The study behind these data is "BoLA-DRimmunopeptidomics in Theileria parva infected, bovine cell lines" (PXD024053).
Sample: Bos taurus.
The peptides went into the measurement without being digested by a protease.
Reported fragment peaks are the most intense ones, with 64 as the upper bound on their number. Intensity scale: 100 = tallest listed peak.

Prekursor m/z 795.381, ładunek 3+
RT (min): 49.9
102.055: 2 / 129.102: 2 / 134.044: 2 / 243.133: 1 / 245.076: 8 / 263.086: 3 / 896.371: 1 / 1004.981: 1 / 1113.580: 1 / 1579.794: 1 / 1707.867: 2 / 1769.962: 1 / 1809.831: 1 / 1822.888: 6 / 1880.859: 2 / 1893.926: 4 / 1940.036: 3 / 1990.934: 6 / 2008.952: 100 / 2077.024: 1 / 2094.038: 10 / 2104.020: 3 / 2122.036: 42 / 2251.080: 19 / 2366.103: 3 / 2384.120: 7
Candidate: KAVEEKIEWLESHQDADIED
Estimated confidence: strong
Could also be: none close
Mods: none | Monoisotopic mass: 2383.1179 Da | Explained intensity: 94% | Bonds covered: 8 of 19 | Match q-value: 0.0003 | From protein: Endoplasmic reticulum chaperone BiP (HSPA5, Q0VCX2) | Taxon: Bos taurus | Order not shown by the fragments: K1-W9, L10-H13
Labelled peaks:
102.055: 2 (immonium E) / 129.102: 2 (none) / 134.044: 2 (y1) / 243.133: 1 (internal IE) / 245.076: 8 (y2-H2O) / 263.086: 3 (y2) / 896.371: 1 (none) / 1004.981: 1 (b17^2) / 1113.580: 1 (b9) / 1579.794: 1 (b13) / 1707.867: 2 (b14) / 1769.962: 1 (none) / 1809.831: 1 (y15-H2O) / 1822.888: 6 (b15) / 1880.859: 2 (none) / 1893.926: 4 (b16) / 1940.036: 3 (none) / 1990.934: 6 (b17-H2O) / 2008.952: 100 (b17) / 2077.024: 1 (none) / 2094.038: 10 (a18) / 2104.020: 3 (b18-H2O) / 2122.036: 42 (b18) / 2251.080: 19 (b19) / 2366.103: 3 (none) / 2384.120: 7 (p)